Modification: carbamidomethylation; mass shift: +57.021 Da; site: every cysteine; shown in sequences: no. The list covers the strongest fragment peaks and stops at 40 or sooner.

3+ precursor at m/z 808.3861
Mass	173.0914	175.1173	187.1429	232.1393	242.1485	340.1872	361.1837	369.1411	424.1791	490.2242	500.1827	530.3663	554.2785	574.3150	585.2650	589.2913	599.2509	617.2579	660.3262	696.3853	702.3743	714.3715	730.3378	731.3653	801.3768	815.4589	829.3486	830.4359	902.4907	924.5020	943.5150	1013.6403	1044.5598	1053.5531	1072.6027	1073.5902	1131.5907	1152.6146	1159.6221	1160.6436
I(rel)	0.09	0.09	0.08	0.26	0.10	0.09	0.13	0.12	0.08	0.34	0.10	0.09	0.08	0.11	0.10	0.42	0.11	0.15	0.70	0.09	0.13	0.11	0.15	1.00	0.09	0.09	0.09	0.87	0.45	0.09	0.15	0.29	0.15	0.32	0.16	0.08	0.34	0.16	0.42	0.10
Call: EAADMVLADDNFSTIVAAVEEGR - high
PTMs: none; Elemental formula: C102H163N27O39S; Calculated monoisotopic mass: 2422.1322 Da; Share of listed intensity explained: 63%; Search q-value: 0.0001; Protein match: P-type Ca(2+) transporter (TGGT1_230420, A0A125YSA2); Order not fixed by the main ion series: E1-V6, D9-F12
Assignments:
m/z 173.09: a2
m/z 175.12: y1
m/z 232.14: y2
m/z 242.15: internal-VAA
m/z 361.18: y3
m/z 369.14: b4-H2O
m/z 490.22: y4
m/z 500.18: b5-H2O
m/z 589.29: y5
m/z 599.25: b6-H2O
m/z 617.26: b6
m/z 660.33: y6
m/z 730.34: b7
m/z 731.37: y7
m/z 801.38: b8
m/z 830.44: y8
m/z 943.52: y9
m/z 1044.56: y10
m/z 1131.59: y11
Probably mixed in: SKGNVIDPLEVISGISLQDLQAK (3+, m/z 808.78): y5 574.32, y6 702.37, b7 714.37, y7 815.46, y8 902.49, b10 1053.55, b11 1152.61, y11 1159.62

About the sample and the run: The origin of the sample is Toxoplasma gondii GT1. Proteins were proteolysed with trypsin. Mass spectrometer: Q Exactive Plus.